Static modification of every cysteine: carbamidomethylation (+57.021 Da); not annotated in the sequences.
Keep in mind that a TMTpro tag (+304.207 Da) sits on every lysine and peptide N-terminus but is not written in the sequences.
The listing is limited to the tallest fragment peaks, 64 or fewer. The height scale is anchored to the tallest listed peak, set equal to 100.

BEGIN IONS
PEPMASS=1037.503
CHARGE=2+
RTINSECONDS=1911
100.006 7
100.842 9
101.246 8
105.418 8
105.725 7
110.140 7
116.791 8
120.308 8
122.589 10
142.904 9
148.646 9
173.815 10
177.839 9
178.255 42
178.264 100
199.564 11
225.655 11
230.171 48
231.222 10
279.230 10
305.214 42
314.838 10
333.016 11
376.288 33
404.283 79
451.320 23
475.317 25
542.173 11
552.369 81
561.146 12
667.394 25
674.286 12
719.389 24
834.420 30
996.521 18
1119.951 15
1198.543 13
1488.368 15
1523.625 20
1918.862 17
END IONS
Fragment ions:
mz,ion
451.320,y1 +K
552.369,y2 +T
667.394,y3 +D
996.521,y6 +DDV
404.283,b1 +V
475.317,b2 +A
719.389,b4 +ED
834.420,b5 +D
376.288,a1
305.214,cleaved tag
Putative IDs: {"VAEDDEDDDVDTK": 0.99}
Mods: only the fixed ones
Explained intensity: 44%
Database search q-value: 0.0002
Order taken from the database: E3-D4, E6-D7, D8-V10

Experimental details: The sample was prepared from Mus musculus. Sample conditions: material: heart. Cleavage enzyme: trypsin. Acquisition details: instrument Orbitrap Fusion Lumos, fragmentation HCD.